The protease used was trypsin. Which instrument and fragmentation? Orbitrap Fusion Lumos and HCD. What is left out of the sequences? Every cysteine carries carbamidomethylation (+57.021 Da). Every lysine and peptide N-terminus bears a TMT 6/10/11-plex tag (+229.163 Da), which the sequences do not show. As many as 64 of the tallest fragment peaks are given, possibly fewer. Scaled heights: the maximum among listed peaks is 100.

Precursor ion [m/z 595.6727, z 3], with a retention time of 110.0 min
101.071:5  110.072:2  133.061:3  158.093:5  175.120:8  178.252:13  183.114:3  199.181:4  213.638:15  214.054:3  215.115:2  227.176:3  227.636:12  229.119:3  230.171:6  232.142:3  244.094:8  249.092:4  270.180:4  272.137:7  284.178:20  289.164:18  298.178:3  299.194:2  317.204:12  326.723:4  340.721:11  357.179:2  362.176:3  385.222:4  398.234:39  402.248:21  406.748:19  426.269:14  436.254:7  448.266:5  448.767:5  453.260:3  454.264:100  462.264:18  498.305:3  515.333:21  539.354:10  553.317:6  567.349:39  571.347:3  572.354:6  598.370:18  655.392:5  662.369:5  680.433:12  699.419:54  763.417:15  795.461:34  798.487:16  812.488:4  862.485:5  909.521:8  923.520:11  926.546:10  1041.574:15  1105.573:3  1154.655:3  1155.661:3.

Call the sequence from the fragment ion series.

At charge 3+, a precursor m/z of 595.6727 gives a neutral mass of 1783.996 Da.

For the y series, read from the C-terminus and start from water plus a proton (19.018):
y1 175.120: +156.102 = R
y2 232.142: +57.022 = G
y3 289.164: +57.022 = G
y4 402.248: +113.084 = L/I
y5 515.333: +113.085 = L/I
y6 662.369: +147.036 = M(+15.99)
y7 763.417: +101.048 = T
y8 862.485: +99.068 = V
y10 1105.573: +243.088 = a gap, perhaps D + Q, or E + N, or G + W
Beyond the last y ion, up to the whole peptide (MH+): 679.43 = unidentified residues

b series, N-terminal end first, starting from the mass of a proton (1.007):
b1 317.204: +316.197 = S with the terminal +229.16
b2 454.264: +137.060 = H
b3 567.349: +113.085 = L/I
b4 680.433: +113.084 = L/I
b5 795.461: +115.028 = D
b6 923.520: +128.059 = Q

The spectrum matches SHLLDQVTM[Oxidation]LLGGR, whose calculated mass is 1783.982 Da. Caveat: nothing in these steps tells L from I.

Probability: 99%
Peak assignments: [(454.264, "b2"), (699.419, "y7-CH4SO"), (567.349, "b3"), (398.234, "b5^2"), (795.461, "b5"), (515.333, "y5"), (402.248, "y4"), (284.178, "b3^2"), (462.264, "b6^2"), (598.370, "y6-CH4SO"), (289.164, "y3"), (798.487, "y8-CH4SO"), (763.417, "y7"), (1041.574, "y10-CH4SO"), (426.269, "a2"), (317.204, "b1"), (680.433, "b4"), (227.636, "b2^2"), (340.721, "b4^2"), (923.520, "b6"), (926.546, "y9-CH4SO"), (539.354, "a3"), (175.120, "y1"), (244.094, "internal DQ"), (436.254, "b2-H2O"), (272.137, "y3-NH3"), (230.171, "intact tag"), (553.317, "b8-H2O^2"), (101.071, "imm(Q)"), (158.093, "y1-NH3"), (662.369, "y6"), (862.485, "y8"), (385.222, "y4-NH3"), (199.181, "internal LL-CO"), (249.092, "internal TM[Oxidation]"), (362.176, "internal TM[Oxidation]L"), (1155.661, "y11-CH4SO 13C"), (229.119, "internal LD"), (1154.655, "y11-CH4SO"), (498.305, "y5-NH3"), (232.142, "y2"), (453.260, "b6-H2O^2"), (227.176, "internal LL"), (1105.573, "y10"), (110.072, "imm(H)"), (215.115, "y2-NH3"), (357.179, "internal LDQ")]